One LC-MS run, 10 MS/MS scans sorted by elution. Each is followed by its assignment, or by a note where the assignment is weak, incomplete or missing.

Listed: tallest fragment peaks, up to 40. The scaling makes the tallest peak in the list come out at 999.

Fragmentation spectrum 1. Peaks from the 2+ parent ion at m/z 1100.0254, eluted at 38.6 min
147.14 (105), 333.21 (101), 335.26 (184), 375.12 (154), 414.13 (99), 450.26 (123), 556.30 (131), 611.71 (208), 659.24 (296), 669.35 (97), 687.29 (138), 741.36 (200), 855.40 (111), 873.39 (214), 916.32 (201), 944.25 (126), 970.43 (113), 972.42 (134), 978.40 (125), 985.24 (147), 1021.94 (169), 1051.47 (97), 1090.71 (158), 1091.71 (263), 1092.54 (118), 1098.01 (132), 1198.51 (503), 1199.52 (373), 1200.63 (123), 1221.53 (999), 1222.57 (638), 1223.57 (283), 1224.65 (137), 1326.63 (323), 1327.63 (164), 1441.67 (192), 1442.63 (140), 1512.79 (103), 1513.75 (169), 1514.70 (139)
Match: VGVGTCGIADKPMTQYQDTSK
Certainty: 90%
Neutral mass: 2198.036 Da
Fragment assignments:
147.14  y1
335.26  y3
414.13  b5
450.26  y4
556.30  b7-H2O
669.35  b8-H2O
687.29  b8
741.36  y6
855.40  b10-H2O
873.39  b10
944.25  y17++
970.43  y8
972.42  y18++
1021.94  y19++
1198.51  y10
1199.52  y10 iso1
1326.63  y11
1327.63  y11 iso1
1441.67  y12
1442.63  y12 iso1
1512.79  y13

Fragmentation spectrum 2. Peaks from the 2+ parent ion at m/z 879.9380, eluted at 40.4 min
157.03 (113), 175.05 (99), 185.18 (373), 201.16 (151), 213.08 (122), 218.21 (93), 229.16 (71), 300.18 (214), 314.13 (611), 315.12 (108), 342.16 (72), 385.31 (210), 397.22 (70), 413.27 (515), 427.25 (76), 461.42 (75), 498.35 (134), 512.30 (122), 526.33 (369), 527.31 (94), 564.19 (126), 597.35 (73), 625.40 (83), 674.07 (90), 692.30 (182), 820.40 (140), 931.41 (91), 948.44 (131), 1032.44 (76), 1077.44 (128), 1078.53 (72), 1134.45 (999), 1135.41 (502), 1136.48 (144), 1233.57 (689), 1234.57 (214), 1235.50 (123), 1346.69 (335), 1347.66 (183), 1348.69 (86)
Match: LAEVLVGEQQQCQDAK
Certainty: 90%
Neutral mass: 1757.861 Da
Fragment assignments:
157.03  a2
185.18  b2
201.16  y2-NH3
218.21  y2
314.13  b3
385.31  a4
413.27  b4
461.42  y4
498.35  a5
526.33  b5
527.31  b5 iso1
564.19  y5
597.35  a6
625.40  b6
674.07  y12++
692.30  y6
820.40  y7
931.41  y8-NH3
948.44  y8
1077.44  y9
1078.53  y9 iso1
1134.45  y10
1135.41  y10 iso1
1233.57  y11
1234.57  y11 iso1
1346.69  y12
1347.66  y12 iso1

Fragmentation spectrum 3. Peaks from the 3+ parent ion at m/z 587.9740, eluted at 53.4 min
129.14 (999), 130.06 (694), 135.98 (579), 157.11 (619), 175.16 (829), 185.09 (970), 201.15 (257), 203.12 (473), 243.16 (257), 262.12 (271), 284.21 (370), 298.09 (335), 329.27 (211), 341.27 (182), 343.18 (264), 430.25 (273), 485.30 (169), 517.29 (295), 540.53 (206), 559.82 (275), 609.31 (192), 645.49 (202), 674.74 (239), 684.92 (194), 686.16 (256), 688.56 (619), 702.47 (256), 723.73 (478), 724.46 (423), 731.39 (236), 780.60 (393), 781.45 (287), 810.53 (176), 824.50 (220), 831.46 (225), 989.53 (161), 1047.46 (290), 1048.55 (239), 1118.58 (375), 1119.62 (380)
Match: TTLASAVACLEGKSPGEK
Certainty: 90%
Neutral mass: 1760.900 Da
Fragment assignments:
129.14  y1-H2O
175.16  a2
185.09  b2-H2O
203.12  b2
430.25  y4
517.29  y5
609.31  y12++
688.56  y14++
702.47  y7
723.73  y15++
780.60  y16++
831.46  y8
1047.46  y10
1048.55  y10 iso1
1118.58  y11

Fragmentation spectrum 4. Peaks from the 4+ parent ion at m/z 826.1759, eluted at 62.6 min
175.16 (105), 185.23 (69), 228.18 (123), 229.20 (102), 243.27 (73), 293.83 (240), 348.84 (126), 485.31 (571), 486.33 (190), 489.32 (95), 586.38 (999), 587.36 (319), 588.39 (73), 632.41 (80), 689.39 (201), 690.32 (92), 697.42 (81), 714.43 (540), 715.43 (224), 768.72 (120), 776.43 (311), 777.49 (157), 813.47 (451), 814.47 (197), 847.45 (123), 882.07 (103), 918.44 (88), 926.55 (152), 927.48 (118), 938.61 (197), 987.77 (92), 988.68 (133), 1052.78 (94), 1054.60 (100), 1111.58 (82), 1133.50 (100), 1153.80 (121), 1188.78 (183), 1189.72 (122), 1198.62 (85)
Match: GAPGAAGSWGRPVGPLARRGCCSAPGTPEVPLTR
Certainty: 60%
Neutral mass: 3300.674 Da
Fragment assignments:
175.16  y1
697.42  y6-NH3
714.43  y6
715.43  y6 iso1

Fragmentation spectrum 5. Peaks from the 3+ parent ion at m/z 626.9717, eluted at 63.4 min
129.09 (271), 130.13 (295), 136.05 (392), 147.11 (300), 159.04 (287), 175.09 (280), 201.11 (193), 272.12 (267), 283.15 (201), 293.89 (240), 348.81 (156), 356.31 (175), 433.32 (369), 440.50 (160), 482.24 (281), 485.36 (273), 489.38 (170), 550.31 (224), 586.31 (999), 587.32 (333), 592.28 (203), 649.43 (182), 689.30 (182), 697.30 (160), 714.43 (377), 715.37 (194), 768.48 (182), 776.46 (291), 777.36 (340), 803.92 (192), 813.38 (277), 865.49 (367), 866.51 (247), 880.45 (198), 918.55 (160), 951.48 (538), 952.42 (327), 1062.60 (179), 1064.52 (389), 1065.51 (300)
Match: DSSQGPCEPLPGPLTQPR
Certainty: 90%
Neutral mass: 1877.893 Da
Fragment assignments:
175.09  y1
272.12  y2
356.31  y6++
433.32  y8++
768.48  y7
865.49  y8
866.51  y8 iso1

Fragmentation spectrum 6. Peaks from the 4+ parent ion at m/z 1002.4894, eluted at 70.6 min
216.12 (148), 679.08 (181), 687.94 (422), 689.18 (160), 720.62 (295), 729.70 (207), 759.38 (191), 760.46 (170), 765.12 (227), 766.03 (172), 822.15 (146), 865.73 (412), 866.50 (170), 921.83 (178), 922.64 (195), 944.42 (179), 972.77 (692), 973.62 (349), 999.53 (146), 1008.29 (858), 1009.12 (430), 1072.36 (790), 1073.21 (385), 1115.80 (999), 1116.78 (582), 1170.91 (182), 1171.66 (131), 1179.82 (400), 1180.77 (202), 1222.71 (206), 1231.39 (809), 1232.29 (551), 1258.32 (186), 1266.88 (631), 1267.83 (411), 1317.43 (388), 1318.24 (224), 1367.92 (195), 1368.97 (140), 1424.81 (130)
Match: LPSSSTWGQQSNTTACQSQATLSLAEIQKLEEERER
Certainty: 90%
Neutral mass: 4005.928 Da
Fragment assignments:
687.94  b13++
759.38  b7
822.15  y13++
865.73  y14++
944.42  b9
972.77  y16++
1008.29  y17++
1072.36  y18++ or b10
1115.80  y19++
1179.82  y20++
1231.39  y21++
1266.88  y22++
1317.43  y23++
1367.92  y24++
1424.81  y25++

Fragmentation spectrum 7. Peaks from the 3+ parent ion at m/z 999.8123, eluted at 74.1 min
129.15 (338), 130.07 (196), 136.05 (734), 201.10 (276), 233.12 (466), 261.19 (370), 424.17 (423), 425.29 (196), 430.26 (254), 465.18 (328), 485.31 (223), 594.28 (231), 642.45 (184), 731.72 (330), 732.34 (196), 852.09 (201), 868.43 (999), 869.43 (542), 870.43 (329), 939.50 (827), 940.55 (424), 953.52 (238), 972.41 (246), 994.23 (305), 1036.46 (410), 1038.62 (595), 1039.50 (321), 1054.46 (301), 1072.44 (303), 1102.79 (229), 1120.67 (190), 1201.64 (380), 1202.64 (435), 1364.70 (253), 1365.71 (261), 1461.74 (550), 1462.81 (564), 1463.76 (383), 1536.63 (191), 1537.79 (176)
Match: ETTSHNSLTTPCYTPYYVAPEVLGPEK
Certainty: 90%
Neutral mass: 2996.415 Da
Fragment assignments:
129.15  y1-H2O
136.05  immonium Y
430.26  y4
642.45  y6
731.72  y13++
868.43  y8
869.43  y8 iso1
939.50  y9
940.55  y9 iso1
953.52  b9-H2O
972.41  b17-NH3++
1038.62  y10
1039.50  y10 iso1
1054.46  b10-H2O
1072.44  b10
1201.64  y11
1364.70  y12
1365.71  y12 iso1
1461.74  y13
1462.81  y13 iso1
1536.63  b14
1537.79  b14 iso1

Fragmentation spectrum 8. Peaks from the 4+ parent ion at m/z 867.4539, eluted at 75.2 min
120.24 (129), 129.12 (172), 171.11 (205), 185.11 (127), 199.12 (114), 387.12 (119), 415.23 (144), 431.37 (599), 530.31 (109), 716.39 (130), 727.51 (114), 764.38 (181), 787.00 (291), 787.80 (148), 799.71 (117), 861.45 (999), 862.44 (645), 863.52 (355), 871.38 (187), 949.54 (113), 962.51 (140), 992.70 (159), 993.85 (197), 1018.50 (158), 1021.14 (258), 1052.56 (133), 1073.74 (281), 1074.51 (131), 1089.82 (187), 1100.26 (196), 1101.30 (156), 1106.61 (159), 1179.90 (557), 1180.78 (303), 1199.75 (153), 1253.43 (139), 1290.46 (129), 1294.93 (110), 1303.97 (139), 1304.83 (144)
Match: ANKTPLRPLDPTRLQGINCGPDFTPSFANLGR
Certainty: 90%
Neutral mass: 3465.786 Da
Fragment assignments:
415.23  b4
431.37  y8++
530.31  y5
764.38  y7
861.45  y8
862.44  y8 iso1
962.51  y9
993.85  b18++
1018.50  y28+++
1073.74  b20++
1106.61  b10
1179.90  b22++
1253.43  b23++
1294.93  b24-H2O++ or y24++
1303.97  b24++
1304.83  b12

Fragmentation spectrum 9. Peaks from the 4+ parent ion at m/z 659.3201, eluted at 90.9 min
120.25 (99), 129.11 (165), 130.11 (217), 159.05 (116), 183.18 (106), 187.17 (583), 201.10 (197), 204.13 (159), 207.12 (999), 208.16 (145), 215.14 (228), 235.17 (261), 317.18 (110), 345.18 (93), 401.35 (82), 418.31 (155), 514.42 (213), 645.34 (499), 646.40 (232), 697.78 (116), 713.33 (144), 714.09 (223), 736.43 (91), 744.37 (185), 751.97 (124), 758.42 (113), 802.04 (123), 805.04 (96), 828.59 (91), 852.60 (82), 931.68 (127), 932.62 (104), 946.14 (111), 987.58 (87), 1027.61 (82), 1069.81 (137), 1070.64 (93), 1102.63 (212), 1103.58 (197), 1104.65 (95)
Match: SFFDPTSQHRDWCPWVNITLGK
Certainty: 90%
Neutral mass: 2633.251 Da
Fragment assignments:
129.11  y1-H2O
130.11  y1-NH3
159.05  immonium W
187.17  y2-NH3
204.13  y2
207.12  a2
235.17  b2
317.18  y3
418.31  y4
514.42  y9++ or y5-NH3
645.34  y6
646.40  y6 iso1
744.37  y7
751.97  y19+++
946.14  b15++
1027.61  y9
1069.81  y18++

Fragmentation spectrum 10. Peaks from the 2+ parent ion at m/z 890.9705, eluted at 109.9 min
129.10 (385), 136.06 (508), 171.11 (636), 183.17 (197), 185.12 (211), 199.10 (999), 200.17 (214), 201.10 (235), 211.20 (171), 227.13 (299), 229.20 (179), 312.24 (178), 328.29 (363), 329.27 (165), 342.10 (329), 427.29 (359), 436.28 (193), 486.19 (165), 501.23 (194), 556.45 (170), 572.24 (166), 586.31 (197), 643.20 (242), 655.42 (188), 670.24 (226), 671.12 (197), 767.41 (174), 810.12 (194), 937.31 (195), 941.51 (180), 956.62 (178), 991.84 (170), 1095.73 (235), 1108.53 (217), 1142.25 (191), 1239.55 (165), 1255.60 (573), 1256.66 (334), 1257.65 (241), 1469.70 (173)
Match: VVLDVGCGTGILSMFAAK
Certainty: 90%
Neutral mass: 1779.926 Da
Fragment assignments:
129.10  y1-H2O
171.11  a2
199.10  b2
201.10  y2-NH3
312.24  b3
427.29  b4
436.28  y4
767.41  y7
1095.73  y11
1255.60  y13
1256.66  y13 iso1
1469.70  y15

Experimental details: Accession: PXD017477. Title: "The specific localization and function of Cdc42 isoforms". This one is from Homo sapiens. Sample details: strain: HEK; material: cell lysate; extract: GFP-Trap immunoprecipitation, on-bead trypsin/LysC digest; time: 2 days after transfection. Proteolysis: trypsin. Fragmentation: HCD; instrument: Orbitrap Fusion. Expect fragment mass errors of up to 0.5 m/z.